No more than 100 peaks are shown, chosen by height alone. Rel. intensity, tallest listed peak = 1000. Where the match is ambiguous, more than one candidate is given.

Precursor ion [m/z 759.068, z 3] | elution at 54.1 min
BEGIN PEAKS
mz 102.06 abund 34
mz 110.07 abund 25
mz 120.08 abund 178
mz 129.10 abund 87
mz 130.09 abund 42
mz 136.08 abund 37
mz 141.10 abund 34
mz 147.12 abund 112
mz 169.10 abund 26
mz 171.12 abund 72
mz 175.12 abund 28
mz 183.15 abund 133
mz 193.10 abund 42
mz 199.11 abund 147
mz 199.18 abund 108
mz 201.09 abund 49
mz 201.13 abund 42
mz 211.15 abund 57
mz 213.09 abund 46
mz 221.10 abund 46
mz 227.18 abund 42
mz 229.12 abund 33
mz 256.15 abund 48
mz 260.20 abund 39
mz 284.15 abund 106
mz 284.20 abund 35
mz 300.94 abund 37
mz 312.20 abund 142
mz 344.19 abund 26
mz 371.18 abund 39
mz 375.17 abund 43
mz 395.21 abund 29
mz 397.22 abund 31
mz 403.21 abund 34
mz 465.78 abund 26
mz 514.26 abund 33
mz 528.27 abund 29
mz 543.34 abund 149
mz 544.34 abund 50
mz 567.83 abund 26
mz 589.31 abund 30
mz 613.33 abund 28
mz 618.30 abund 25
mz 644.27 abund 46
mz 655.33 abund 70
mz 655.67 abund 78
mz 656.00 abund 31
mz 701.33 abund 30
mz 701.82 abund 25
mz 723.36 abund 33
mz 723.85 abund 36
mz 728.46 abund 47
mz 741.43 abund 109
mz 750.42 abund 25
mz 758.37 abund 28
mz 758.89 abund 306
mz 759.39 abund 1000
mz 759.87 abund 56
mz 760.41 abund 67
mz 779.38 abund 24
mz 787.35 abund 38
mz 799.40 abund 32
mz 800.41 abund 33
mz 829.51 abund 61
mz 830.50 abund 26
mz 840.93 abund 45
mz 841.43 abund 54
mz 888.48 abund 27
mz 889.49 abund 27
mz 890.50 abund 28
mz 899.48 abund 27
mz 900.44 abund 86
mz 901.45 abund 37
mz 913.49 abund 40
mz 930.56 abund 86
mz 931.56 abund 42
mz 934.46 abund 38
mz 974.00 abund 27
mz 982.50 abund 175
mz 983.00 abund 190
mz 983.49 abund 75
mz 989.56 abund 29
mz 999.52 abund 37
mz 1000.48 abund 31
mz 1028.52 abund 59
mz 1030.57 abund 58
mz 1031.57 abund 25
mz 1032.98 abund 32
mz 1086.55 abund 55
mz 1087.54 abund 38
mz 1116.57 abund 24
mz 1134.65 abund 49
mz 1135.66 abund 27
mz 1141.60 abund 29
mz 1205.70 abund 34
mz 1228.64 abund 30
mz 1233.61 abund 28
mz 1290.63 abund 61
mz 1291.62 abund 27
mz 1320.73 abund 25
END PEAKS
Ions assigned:
F immonium 120.08
y1-H2O 129.10
y1-NH3 130.09
y1 147.12
a2 171.12
b2 199.11
y2 260.20
a3 284.20
b3 312.20
int PWS 371.18
y8 2+ 465.78
y4 543.34
y4 13C 544.34
y10 2+ 567.83
int PWSSAD 644.27
y18 3+ 655.33
y18 3+ 13C 655.67
y18 3+ 13C2 656.00
y6 728.46
y7 829.51
y16 2+ 840.93
y16 2+ 13C 841.43
y8 930.56
y8 13C 931.56
y18 2+ 982.50
y18 2+ 13C 983.00
y18 2+ 13C2 983.49
y10 1134.65
y10 13C 1135.66
y11 1205.70
y12 1320.73
Hits:
#1 TPIPWSSADN[+0.9840]AGFTTGKPWLK: 90%
Formula: C106H155N25O31
Theoretical neutral mass: 2274.1321 Da
Backbone bonds with an ion: 12 of 20
Precursor neutral mass: 2274.182 Da

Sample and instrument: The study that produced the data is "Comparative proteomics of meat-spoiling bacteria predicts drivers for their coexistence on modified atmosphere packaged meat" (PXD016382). Sample details: material: bacterial cells; medium: meat simulation medium; time: exponential growth phase. Protease for the digest: trypsin. Instrument and fragmentation method: Q Exactive HF-X, HCD.